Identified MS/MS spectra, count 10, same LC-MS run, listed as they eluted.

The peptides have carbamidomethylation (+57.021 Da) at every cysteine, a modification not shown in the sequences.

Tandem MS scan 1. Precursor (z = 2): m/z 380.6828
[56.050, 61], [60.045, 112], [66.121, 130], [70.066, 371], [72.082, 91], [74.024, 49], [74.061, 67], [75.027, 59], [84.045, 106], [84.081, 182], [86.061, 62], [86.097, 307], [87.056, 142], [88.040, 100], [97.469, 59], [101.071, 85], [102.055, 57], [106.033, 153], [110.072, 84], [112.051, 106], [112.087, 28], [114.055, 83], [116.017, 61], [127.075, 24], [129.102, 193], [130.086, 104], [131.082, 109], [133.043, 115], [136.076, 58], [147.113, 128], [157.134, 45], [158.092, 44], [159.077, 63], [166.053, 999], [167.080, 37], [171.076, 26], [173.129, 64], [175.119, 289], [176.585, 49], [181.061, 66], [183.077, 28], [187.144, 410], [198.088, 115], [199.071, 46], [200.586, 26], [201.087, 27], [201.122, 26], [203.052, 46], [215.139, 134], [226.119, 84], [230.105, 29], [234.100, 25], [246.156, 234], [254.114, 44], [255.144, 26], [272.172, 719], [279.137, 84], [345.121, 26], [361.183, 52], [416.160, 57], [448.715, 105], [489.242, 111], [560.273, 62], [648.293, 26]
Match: (ac)-ASAQDAR
ID confidence: fairly confident, 90%
Cleavages seen: 6 of 6
Assigned peaks: y1 +R at 175.119 | y2 +A at 246.156 | y3 +D at 361.183 | y4 +Q at 489.242 | b1 +(ac)-A at 114.055 | b2 +S at 201.087 | y1-NH3 at 158.092 | b2-H2O at 183.077 | b3-H2O at 254.114 | a1 at 86.061 | imm S at 60.045 | imm Q-NH3 at 84.045 | imm D at 88.040 | imm Q at 101.071 | imm R-NH3 at 112.087

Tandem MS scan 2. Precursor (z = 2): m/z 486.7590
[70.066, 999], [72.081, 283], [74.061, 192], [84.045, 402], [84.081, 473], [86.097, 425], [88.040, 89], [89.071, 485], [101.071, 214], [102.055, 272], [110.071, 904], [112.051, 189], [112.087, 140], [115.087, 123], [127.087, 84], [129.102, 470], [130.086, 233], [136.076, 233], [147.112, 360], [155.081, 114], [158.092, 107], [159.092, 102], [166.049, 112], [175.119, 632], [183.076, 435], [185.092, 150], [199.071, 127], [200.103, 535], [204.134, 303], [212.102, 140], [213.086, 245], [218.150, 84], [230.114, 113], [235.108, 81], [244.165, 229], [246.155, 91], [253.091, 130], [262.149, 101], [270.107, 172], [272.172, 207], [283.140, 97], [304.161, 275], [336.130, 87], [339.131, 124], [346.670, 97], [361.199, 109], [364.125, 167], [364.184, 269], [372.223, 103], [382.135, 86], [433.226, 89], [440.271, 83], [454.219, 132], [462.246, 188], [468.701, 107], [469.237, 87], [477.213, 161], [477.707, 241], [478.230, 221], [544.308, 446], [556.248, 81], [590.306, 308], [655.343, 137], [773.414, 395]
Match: AQTQGPSVGK
ID confidence: fairly confident, 90%
Cleavages seen: 4 of 9
Assigned peaks: y1 +K at 147.112 | y2 +G at 204.134 | y6 at 544.308 | y8 +TQ at 773.414 | b2 +AQ at 200.103 | y1-H2O at 129.102 | y1-NH3 at 130.086 | y4-H2O at 372.223 | y7-NH3 at 655.343 | b2-NH3 at 183.076 | b3-H2O at 283.140 | imm P at 70.066 | imm V at 72.081 | imm T at 74.061 | imm Q-NH3 at 84.045 | imm K-NH3 at 84.081 | imm Q at 101.071

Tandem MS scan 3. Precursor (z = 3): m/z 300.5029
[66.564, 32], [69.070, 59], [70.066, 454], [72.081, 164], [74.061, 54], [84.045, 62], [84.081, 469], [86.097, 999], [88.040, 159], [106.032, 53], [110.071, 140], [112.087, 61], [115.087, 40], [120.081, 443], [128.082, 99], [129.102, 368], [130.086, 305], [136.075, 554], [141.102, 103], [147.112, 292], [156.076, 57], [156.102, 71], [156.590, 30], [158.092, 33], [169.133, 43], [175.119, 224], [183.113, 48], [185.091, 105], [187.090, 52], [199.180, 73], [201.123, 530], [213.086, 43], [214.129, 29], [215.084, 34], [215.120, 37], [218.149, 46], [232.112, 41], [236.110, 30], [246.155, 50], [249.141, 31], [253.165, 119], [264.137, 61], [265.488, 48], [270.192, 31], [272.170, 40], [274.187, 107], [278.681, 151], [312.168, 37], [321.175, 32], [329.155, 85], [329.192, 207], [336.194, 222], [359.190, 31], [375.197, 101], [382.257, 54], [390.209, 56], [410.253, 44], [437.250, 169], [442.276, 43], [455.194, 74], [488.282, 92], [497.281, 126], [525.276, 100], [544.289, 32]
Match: DIDGRPVK
ID confidence: fairly confident, 85%
Cleavages seen: 3 of 7
Assigned peaks: y1 +K at 147.112 | y1²⁺ at 74.061 | y5²⁺ at 278.681 | y6²⁺ +D at 336.194 | y1-H2O at 129.102 | y1-NH3 at 130.086 | a1 at 88.040 | a2 at 201.123 | internal-DGR at 329.155 | internal-GRPV at 410.253 | imm P at 70.066 | imm V at 72.081 | imm K-NH3 at 84.081 | imm L/I at 86.097 | imm R-NH3 at 112.087

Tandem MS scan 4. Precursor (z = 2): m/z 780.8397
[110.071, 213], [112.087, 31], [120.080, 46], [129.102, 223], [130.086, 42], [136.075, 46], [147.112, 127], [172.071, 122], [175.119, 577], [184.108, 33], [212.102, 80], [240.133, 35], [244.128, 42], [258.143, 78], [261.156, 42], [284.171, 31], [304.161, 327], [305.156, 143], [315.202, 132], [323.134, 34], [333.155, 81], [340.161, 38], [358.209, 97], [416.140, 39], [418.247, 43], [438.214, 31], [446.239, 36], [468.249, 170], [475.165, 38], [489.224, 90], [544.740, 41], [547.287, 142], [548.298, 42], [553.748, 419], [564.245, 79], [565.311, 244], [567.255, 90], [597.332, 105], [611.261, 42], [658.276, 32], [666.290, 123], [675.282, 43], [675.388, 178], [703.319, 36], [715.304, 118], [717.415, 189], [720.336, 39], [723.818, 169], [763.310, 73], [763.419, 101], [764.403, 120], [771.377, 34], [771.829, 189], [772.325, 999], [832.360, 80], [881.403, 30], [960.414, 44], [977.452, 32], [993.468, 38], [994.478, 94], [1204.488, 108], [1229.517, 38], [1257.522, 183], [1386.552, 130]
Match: NPQDEQERMEER
ID confidence: confident, 99%
Cleavages seen: 9 of 11
Assigned peaks: y1 +R at 175.119 | y2 +E at 304.161 | y4 +ME at 564.245 | y5 +R at 720.336 | y7 +QE at 977.452 | y7²⁺ at 489.224 | y8²⁺ +E at 553.748 | y9²⁺ +D at 611.261 | y10²⁺ +Q at 675.282 | y11²⁺ +P at 723.818 | b2 +NP at 212.102 | b3 +Q at 340.161 | b10 at 1257.522 | b11 +E at 1386.552 | y5-NH3 at 703.319 | y6-NH3 at 832.360 | y7-NH3 at 960.414 | y8-H2O²⁺ at 544.740 | y9-NH3 at 1204.488 | y10-H2O²⁺ at 666.290 | y11-NH3²⁺ at 715.304 | b3-NH3 at 323.134 | a2 at 184.108 | a10 at 1229.517 | prec-H2O²⁺ at 771.829 | prec-NH3²⁺ at 772.325 | imm R-NH3 at 112.087

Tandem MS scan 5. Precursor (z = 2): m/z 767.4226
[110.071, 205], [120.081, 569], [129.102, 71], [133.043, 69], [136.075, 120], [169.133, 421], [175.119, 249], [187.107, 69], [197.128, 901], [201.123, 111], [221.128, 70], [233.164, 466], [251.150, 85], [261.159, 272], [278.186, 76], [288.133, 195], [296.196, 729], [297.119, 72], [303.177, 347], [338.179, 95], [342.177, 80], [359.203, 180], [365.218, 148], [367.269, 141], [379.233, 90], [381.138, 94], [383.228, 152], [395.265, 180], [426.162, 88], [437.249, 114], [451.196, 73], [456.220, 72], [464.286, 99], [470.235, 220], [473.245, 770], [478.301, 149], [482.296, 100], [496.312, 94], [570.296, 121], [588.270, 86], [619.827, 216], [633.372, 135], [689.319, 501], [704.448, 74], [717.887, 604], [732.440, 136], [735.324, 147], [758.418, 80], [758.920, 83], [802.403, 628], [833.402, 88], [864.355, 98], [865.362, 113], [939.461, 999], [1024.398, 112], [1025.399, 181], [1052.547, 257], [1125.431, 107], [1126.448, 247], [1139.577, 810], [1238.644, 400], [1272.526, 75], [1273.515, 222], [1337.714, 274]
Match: VPVVSLHITDNPSR
ID confidence: confident, 99%
Cleavages seen: 12 of 13
Assigned peaks: y1 +R at 175.119 | y3 +PS at 359.203 | y4 +N at 473.245 | y5 +D at 588.270 | y6 +T at 689.319 | y7 +I at 802.403 | y8 +H at 939.461 | y8²⁺ at 470.235 | y9 +L at 1052.547 | y10 +S at 1139.577 | y10²⁺ at 570.296 | y11 +V at 1238.644 | y11²⁺ at 619.827 | y12 +V at 1337.714 | y13²⁺ +P at 717.887 | b2 +VP at 197.128 | b3 +V at 296.196 | b4 +V at 395.265 | b5 +S at 482.296 | b7 +LH at 732.440 | y3-NH3 at 342.177 | y4-NH3 at 456.220 | b3-H2O at 278.186 | b5-H2O at 464.286 | a2 at 169.133 | a4 at 367.269 | a7 at 704.448 | prec-H2O²⁺ at 758.418 | internal-VS at 187.107 | internal-SL at 201.123 | internal-LH at 251.150 | internal-SLH at 338.179 | internal-PVVS at 383.228 | internal-VSLH at 437.249 | internal-PVVSL at 496.312 | internal-PVVSLH at 633.372 | imm H at 110.071 | prec-H2O²⁺ iso1 at 758.920

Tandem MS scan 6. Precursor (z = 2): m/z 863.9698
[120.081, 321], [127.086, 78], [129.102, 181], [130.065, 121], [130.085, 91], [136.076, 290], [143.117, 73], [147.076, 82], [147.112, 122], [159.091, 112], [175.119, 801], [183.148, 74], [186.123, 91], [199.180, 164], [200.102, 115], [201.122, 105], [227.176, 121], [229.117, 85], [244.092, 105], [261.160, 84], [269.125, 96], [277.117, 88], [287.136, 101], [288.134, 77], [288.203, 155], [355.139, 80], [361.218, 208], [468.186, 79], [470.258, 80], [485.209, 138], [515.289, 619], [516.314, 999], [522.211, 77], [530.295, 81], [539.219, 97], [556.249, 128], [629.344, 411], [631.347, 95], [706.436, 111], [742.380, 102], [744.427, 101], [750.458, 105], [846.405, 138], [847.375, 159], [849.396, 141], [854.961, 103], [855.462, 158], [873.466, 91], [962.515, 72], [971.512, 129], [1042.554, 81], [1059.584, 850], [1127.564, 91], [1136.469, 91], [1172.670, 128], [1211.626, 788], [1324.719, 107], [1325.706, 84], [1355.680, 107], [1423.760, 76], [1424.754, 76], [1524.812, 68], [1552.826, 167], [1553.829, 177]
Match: ILQDIDRELDLVER
ID confidence: confident, 99%
Cleavages seen: 9 of 13
Assigned peaks: y1 +R at 175.119 | y4 +LVE at 516.314 | y5 +D at 631.347 | y6 +L at 744.427 | y7 +E at 873.466 | y8²⁺ +R at 515.289 | y10²⁺ +ID at 629.344 | b2 +IL at 227.176 | b4 +QD at 470.258 | b10 at 1211.626 | b11 +L at 1324.719 | b13 +VE at 1552.826 | y2-NH3 at 287.136 | y9-NH3 at 1127.564 | y11-NH3 at 1355.680 | y12-NH3²⁺ at 742.380 | a2 at 199.180 | prec-H2O²⁺ at 854.961 | prec-NH3²⁺ at 855.462 | internal-DI-CO at 201.122 | internal-DI at 229.117 | internal-QD at 244.092 | b13 iso1 at 1553.829

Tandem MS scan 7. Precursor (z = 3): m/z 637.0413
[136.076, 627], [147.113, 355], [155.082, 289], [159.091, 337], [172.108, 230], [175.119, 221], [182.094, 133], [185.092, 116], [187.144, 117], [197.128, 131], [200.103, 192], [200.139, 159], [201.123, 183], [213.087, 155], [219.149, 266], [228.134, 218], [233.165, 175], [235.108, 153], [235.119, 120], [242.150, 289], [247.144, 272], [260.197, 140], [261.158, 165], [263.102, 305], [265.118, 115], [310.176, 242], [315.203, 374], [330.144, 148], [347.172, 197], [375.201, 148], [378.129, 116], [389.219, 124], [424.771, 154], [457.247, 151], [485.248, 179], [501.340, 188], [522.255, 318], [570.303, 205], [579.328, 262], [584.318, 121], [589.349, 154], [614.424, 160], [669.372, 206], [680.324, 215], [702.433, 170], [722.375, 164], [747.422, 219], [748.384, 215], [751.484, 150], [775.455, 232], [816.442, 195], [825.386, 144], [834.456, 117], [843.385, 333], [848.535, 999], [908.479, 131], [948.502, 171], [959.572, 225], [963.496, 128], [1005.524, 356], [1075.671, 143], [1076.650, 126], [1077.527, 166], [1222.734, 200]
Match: QAFLQVFVQPHILQLK
ID confidence: confident, 99%
Cleavages seen: 10 of 15
Assigned peaks: y1 +K at 147.113 | y2 +L at 260.197 | y4 +LQ at 501.340 | y5 +I at 614.424 | y6 +H at 751.484 | y7 +P at 848.535 | y7²⁺ at 424.771 | y9 +VQ at 1075.671 | y10 +F at 1222.734 | b2 +QA at 200.103 | b3 +F at 347.172 | b7 at 834.456 | y8-NH3 at 959.572 | b2-H2O at 182.094 | b3-NH3 at 330.144 | b5-H2O at 570.303 | b6-H2O at 669.372 | b7-H2O at 816.442 | a2 at 172.108 | internal-QVF at 375.201 | internal-FLQ at 389.219 | internal-PHILQ at 589.349 | internal-PHILQL at 702.433

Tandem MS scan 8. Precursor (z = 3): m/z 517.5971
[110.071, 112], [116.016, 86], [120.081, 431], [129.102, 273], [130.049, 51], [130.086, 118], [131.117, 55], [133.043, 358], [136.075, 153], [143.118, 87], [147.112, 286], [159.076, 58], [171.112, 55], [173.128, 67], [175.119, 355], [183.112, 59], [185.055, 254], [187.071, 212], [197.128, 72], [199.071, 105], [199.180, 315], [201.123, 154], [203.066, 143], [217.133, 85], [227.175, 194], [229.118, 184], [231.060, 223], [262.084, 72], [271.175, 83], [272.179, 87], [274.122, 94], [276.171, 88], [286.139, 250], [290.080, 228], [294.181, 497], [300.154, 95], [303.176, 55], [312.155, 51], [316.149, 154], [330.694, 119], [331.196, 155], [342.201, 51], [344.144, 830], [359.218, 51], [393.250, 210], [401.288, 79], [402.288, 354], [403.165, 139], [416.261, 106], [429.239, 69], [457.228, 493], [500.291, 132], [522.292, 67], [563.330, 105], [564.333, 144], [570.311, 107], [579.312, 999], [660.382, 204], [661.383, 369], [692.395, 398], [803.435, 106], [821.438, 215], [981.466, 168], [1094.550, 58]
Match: DDIIICEIGEVFK
ID confidence: confident, 99%
Cleavages seen: 11 of 12
Assigned peaks: y1 +K at 147.112 | y2 +F at 294.181 | y3 +V at 393.250 | y3²⁺ at 197.128 | y4 +E at 522.292 | y5 +G at 579.312 | y6 +I at 692.395 | y7 +E at 821.438 | y8 +C at 981.466 | y9 +I at 1094.550 | b2 +DD at 231.060 | b3 +I at 344.144 | b4 +I at 457.228 | b5 +I at 570.311 | y1-H2O at 129.102 | y1-NH3 at 130.086 | y2-H2O at 276.171 | y7-H2O at 803.435 | a2 at 203.066 | a3 at 316.149 | internal-IG-CO at 143.118 | internal-GE-CO at 159.076 | internal-IG at 171.112 | internal-GE at 187.071 | internal-II-CO at 199.180 | internal-DI-CO at 201.123 | internal-II at 227.175 | internal-DI at 229.118 | internal-CE-CO at 262.084 | internal-IC at 274.122 | internal-GEV at 286.139 | internal-CE at 290.080 | internal-EIG at 300.154 | internal-DII at 342.201 | internal-ICE at 403.165 | internal-IIIC at 500.291 | imm F at 120.081 | imm C(cam) at 133.043

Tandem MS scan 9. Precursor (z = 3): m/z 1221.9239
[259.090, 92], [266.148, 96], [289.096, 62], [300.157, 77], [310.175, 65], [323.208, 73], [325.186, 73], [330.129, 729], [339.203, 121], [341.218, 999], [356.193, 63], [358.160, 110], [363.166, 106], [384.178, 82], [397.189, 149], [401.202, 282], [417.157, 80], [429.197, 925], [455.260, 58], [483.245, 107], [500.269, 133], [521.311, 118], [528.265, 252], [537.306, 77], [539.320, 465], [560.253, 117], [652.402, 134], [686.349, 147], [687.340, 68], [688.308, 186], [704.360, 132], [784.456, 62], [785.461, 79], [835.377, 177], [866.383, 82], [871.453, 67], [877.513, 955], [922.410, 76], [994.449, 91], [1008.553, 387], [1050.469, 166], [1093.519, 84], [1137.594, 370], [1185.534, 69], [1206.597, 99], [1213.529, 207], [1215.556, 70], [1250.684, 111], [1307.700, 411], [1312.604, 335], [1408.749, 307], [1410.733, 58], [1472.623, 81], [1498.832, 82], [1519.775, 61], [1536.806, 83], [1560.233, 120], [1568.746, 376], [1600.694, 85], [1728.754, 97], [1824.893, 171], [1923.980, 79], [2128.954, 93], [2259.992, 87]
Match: AEEVVPPAMYQFSQYVCQQTGLEMPQLPTPPK
ID confidence: confident, 99%
Cleavages seen: 14 of 31
Assigned peaks: y3 +PPK at 341.218 | y5 +PT at 539.320 | y6 +L at 652.402 | y8 +PQ at 877.513 | y9 +M at 1008.553 | y10 +E at 1137.594 | y11 +L at 1250.684 | y12 +G at 1307.700 | y13 +T at 1408.749 | y14 +Q at 1536.806 | y16 +CQ at 1824.893 | y27²⁺ at 1568.746 | b3 +AEE at 330.129 | b4 +V at 429.197 | b5 +V at 528.265 | y3-H2O at 323.208 | y5-H2O at 521.311 | y14-NH3 at 1519.775 | y27-NH3²⁺ at 1560.233 | b7-H2O at 704.360 | a4 at 401.202 | a5 at 500.269 | internal-EE at 259.090 | internal-PPA at 266.148 | internal-CQ at 289.096 | internal-GLE at 300.157 | internal-PQL at 339.203 | internal-EEV at 358.160 | internal-QFS at 363.166 | internal-PPAM at 397.189 | internal-CQQ at 417.157 | internal-PQLPT at 537.306 | internal-PPAMY at 560.253 | internal-PPAMYQ at 688.308

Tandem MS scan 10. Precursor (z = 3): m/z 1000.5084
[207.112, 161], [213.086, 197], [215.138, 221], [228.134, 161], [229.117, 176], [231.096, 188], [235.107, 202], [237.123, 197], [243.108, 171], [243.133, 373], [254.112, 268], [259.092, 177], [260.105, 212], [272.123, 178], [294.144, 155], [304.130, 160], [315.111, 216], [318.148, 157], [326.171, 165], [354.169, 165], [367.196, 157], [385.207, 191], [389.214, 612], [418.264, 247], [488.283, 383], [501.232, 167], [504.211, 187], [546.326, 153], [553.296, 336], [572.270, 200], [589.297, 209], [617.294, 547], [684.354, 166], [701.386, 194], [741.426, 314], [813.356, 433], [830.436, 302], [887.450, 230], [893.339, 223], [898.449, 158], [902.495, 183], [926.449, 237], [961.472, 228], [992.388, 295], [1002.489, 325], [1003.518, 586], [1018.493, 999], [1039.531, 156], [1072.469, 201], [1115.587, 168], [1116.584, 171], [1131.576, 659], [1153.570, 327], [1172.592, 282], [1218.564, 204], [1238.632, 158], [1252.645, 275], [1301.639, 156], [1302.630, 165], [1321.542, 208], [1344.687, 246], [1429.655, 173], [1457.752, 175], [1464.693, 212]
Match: GM(ox)VEALPDGLSVEDILNVLGMENVVNQK
ID confidence: fairly confident, 90%
Cleavages seen: 13 of 27
Assigned peaks: y3 +NQK at 389.214 | y4 +V at 488.283 | y6 +NV at 701.386 | y7 +E at 830.436 | y8 +M at 961.472 | y9 +G at 1018.493 | y10 +L at 1131.576 | y12 +NV at 1344.687 | y13 +L at 1457.752 | b3 +GM(ox)V at 304.130 | b5 +EA at 504.211 | b6 +L at 617.294 | b14 at 1429.655 | y9-NH3²⁺ at 501.232 | b6-CH4SO at 553.296 | a6 at 589.297 | internal-LPD at 326.171

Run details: Sample: Mus musculus. Experimental condition: genotype: wild type. Enzyme used for proteolysis: trypsin. The mass spectrometer used was Q Exactive Plus, with HCD as the fragmentation method.